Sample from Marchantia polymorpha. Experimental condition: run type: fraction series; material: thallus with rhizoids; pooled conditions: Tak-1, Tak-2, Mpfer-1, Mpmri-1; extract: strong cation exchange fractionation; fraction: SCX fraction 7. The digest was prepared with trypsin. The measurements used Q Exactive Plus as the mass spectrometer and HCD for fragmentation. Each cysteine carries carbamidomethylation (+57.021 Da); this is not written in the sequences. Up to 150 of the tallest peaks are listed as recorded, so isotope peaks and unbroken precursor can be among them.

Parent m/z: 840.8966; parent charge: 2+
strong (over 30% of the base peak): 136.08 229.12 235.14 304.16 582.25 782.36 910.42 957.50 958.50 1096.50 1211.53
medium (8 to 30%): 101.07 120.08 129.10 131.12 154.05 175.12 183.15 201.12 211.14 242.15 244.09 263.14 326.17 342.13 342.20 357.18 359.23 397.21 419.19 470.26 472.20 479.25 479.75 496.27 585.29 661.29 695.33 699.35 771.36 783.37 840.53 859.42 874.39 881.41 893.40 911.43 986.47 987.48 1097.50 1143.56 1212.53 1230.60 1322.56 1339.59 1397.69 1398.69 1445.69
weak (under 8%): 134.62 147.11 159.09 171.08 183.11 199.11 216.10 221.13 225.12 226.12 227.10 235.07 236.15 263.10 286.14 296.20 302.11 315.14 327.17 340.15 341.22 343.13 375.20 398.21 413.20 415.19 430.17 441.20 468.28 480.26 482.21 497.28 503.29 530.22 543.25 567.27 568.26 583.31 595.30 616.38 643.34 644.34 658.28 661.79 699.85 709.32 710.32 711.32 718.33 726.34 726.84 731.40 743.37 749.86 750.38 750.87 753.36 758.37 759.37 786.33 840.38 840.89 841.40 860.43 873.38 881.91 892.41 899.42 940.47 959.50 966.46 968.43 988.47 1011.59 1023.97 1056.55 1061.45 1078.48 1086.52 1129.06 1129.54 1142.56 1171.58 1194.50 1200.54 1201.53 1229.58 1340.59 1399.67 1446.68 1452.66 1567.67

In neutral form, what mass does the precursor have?
(m/z − 1.00728) × 2 = 1679.779 Da.

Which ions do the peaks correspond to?
m/z 101.07: imm. Q
m/z 136.08: imm. Y
m/z 159.09: imm. W
m/z 175.12: y1
m/z 201.12: a2
m/z 216.10: QS internal
m/z 229.12: b2
m/z 242.15: LQ internal
m/z 244.09: QD internal
m/z 302.11: DW internal
m/z 304.16: y2
m/z 315.14: WQ internal
m/z 342.20: b3
m/z 357.18: DLQ internal
m/z 419.19: y3
m/z 430.17: QDW internal
m/z 470.26: b4
m/z 472.20: DLQD internal
m/z 543.25: LQDW internal
m/z 567.27: b5-18
m/z 568.26: b5-17
m/z 582.25: y4
m/z 585.29: b5
m/z 661.29: y10-18^2
m/z 661.79: y10-18^2 isotope
m/z 695.33: y5
m/z 718.33: y11-17^2
m/z 726.84: y11^2
m/z 743.37: a6
m/z 771.36: b6
m/z 782.36: y6
m/z 783.37: y6 isotope
m/z 840.89: precursor^2
m/z 881.41: b7-18
m/z 892.41: y7-18
m/z 893.40: y7-17
m/z 899.42: b7
m/z 910.42: y7
m/z 911.43: y7 isotope
m/z 1078.48: y8-18
m/z 1096.50: y8
m/z 1097.50: y8 isotope
m/z 1194.50: y9-17
m/z 1211.53: y9
m/z 1212.53: y9 isotope
m/z 1322.56: y10-17
m/z 1339.59: y10
m/z 1340.59: y10 isotope
m/z 1452.66: y11

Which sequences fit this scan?
#1 LDLQDWQSIYDER, probability 0.99